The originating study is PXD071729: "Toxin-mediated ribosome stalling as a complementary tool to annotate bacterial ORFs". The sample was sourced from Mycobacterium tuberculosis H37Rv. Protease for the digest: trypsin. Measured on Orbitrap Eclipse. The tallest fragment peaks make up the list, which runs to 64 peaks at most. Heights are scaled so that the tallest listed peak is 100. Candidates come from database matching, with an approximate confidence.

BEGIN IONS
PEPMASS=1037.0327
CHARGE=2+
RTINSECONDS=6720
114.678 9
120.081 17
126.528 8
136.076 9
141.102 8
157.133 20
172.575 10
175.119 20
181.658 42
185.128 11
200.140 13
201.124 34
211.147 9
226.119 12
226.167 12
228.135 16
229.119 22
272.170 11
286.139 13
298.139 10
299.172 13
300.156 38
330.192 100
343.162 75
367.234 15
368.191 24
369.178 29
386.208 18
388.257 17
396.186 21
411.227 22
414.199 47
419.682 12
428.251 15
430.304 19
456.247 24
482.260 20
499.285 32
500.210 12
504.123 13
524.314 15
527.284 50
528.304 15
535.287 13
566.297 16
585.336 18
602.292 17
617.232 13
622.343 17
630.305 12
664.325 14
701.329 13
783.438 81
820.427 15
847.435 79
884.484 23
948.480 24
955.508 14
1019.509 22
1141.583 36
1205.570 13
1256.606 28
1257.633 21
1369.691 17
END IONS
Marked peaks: a3 at 200.140; y2-17 at 201.124; b3 at 228.135; int. GID at 286.139; int. DLA at 300.156; b4 at 343.162; y4 at 388.257; a5 at 428.251; b5 at 456.247; a6 at 499.285; b6 at 527.284; y5 at 535.287; y7-64 at 585.336; y9-64 at 783.438; y9 at 847.435; y10-64 at 884.484; y10 at 948.480; y11 at 1019.509; y13-64 at 1141.583; y13 at 1205.570; y14-64 at 1256.606; y15-64 at 1369.691
Proposed peptide: GGIDLAILDGEATPTGGM(ox)GIAK (prob. 0.90)
PTMs: oxidation on M18 | Molecular formula: C88H149N23O32S | Precursor error: +2.4 ppm | Protein match: Uncharacterized response regulatory protein Rv3143 (Rv3143, P9WGL7) | Species: Mycobacterium tuberculosis | Residues whose order the peaks leave open: G1-I3, I7-D9, G10-E11, P14-G17, G19-K22